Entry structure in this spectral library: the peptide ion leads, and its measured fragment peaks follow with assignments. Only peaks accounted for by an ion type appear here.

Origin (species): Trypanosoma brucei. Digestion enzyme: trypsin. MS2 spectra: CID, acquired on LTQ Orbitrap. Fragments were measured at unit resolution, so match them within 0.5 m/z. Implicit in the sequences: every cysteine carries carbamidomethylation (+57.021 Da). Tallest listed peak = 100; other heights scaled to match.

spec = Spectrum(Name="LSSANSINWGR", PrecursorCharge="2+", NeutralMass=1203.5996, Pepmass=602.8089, masses=[232.14, 270.06, 418.27, 473.34, 493.90, 502.72, 532.27, 533.36, 542.26, 593.94, 645.30, 646.39, 655.35, 673.30, 714.39, 732.37, 733.40, 787.30, 829.45, 846.44, 847.58, 955.41, 973.50, 1004.53, 1005.60], heights=[14, 6, 27, 5, 100, 28, 96, 20, 9, 51, 39, 7, 6, 9, 5, 64, 16, 7, 9, 58, 19, 6, 5, 22, 9], ion=["y2", "b3-H2O", "y3", "b5", "y9-H2O++", "y9++", "y4", "y4 isotope", "b6-H2O", "prec-H2O++", "y5", "y5 isotope", "b7-H2O", "b7", "y6-H2O", "y6", "y6 isotope", "b8", "y7-NH3", "y7", "y7 isotope", "b9-H2O", "b9", "y9", "y9 isotope"])
Certainty: 0.99

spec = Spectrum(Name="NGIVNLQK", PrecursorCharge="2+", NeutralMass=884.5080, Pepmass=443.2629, masses=[172.12, 268.00, 285.14, 384.14, 385.26, 434.45, 502.41, 503.37, 601.45, 602.34, 611.45, 714.54, 722.56], heights=[8, 10, 62, 12, 3, 55, 12, 4, 100, 23, 4, 5, 11], ion=["b2", "b3-NH3", "b3", "b4", "b4 isotope", "prec-H2O++", "y4", "y4 isotope", "y5", "y5 isotope", "b6", "y6", "b7-NH3"])
Certainty: 0.99

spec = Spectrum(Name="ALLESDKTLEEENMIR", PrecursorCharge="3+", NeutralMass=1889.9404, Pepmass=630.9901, masses=[288.15, 427.35, 533.32, 550.86, 569.83, 615.43, 662.36, 663.35, 679.84, 689.65, 733.11, 737.07, 774.42, 788.58, 791.44, 792.37, 797.66, 802.55, 840.43, 854.18, 858.58, 920.46, 921.44, 953.60, 971.60, 972.61], heights=[5, 2, 14, 9, 29, 12, 12, 2, 5, 10, 33, 7, 3, 10, 13, 4, 48, 12, 2, 100, 11, 10, 5, 2, 5, 2], ion=["y2", "b4", "y4", "b10++", "y14+++", "b11++", "y5", "y5 isotope", "b12++", "y11++", "y12++", "b13++", "y6-NH3", "y13-H2O++", "y6", "y6 isotope", "y13++", "b14++", "b8-H2O", "y14++", "b8", "y7", "y7 isotope", "b9-H2O", "b9", "b9 isotope"])
Certainty: 0.99